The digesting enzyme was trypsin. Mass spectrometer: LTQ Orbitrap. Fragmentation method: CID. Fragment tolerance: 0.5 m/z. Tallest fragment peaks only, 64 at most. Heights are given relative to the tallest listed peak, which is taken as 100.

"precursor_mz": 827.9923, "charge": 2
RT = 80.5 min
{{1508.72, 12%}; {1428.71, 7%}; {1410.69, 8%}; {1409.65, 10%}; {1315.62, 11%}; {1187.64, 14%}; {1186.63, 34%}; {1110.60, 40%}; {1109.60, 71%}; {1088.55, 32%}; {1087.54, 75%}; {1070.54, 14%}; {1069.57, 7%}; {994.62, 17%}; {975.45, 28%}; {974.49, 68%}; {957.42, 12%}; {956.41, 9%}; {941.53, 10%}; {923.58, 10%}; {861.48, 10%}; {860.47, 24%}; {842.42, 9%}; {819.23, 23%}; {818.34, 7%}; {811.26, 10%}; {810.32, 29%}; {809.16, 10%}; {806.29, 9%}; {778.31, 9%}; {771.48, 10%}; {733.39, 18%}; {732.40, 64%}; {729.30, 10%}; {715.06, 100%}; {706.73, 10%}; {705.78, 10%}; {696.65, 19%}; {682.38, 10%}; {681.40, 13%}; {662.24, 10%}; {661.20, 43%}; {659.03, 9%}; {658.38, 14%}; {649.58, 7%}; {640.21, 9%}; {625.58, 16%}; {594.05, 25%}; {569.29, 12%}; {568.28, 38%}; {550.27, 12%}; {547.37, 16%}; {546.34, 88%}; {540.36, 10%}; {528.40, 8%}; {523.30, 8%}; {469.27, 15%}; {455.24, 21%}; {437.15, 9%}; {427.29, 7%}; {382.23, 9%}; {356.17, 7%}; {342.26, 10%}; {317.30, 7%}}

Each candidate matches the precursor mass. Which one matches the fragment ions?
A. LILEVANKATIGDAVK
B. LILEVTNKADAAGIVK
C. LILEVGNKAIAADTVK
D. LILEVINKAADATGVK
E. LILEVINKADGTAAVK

E, sequence LILEVINKADGTAAVK. For the b and y ions, the match counts are 14 for A, 14 for B, 14 for C, 20 for D and 23 for E.

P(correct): 99%
Labelled peaks:
317.30: y3
469.27: b4
540.36: a5
546.34: y6
547.37: y6 iso1
550.27: b5-18
568.28: b5
569.29: b5 iso1
594.05: y12(2+)
649.58: y13-18(2+)
658.38: y13(2+)
661.20: y7
662.24: y7 iso1
681.40: b6
715.06: y14(2+)
732.40: y8
733.39: y8 iso1
771.48: y15(2+)
819.23: p-18(2+)
842.42: y9-18
860.47: y9
861.48: y9 iso1
923.58: b8
957.42: y10-17
974.49: y10
975.45: y10 iso1
994.62: b9
1069.57: y11-18
1070.54: y11-17
1087.54: y11
1088.55: y11 iso1
1109.60: b10
1110.60: b10 iso1
1186.63: y12
1187.64: y12 iso1
1315.62: y13
1409.65: b14
1428.71: y14
1508.72: b15